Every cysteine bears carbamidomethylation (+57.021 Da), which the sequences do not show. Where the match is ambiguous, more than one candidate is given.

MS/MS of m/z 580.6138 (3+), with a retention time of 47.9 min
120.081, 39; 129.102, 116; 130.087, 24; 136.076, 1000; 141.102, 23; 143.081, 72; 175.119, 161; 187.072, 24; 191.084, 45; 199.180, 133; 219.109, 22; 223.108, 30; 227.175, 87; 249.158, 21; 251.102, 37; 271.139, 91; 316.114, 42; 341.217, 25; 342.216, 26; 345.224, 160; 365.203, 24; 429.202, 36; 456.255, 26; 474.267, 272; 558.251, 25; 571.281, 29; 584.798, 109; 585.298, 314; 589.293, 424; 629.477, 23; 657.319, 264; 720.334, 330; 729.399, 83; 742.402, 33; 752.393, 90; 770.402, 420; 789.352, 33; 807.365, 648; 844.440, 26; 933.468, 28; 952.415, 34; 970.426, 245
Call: VK(gg)GEEIYSMDEGIR
Posterior probability: 0.99
Modifications: a diglycine remnant of ubiquitin on K2; Calculated mass: 1738.8196 Da; Mass error: -0.0 ppm; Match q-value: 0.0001; Neutral mass: 1738.820 Da; Order taken from the database: V1-K2, G3-E5, G12-I13
Ion assignments:
175.119: y1
345.224: y3
474.267: y4
589.293: y5
720.334: y6
807.365: y7
970.426: y8
342.216: b2
657.319: b5
770.402: b6
933.468: b7
456.255: y4-H2O
571.281: y5-H2O
789.352: y7-H2O
952.415: y8-H2O
752.393: b6-H2O
187.072: int GE
223.108: int YS-CO
251.102: int YS
316.114: int GEE
558.251: int K(gg)GEE
136.076: imm. Y

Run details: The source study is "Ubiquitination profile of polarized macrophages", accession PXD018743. The sample derives from Mus musculus. Sample details: material: macrophages; treatment: interleukin-4; extract: K-ε-GG ubiquitin remnant peptide enrichment. Protein digestion was performed with trypsin. The mass spectrometer used was Q Exactive, with HCD as the fragmentation method.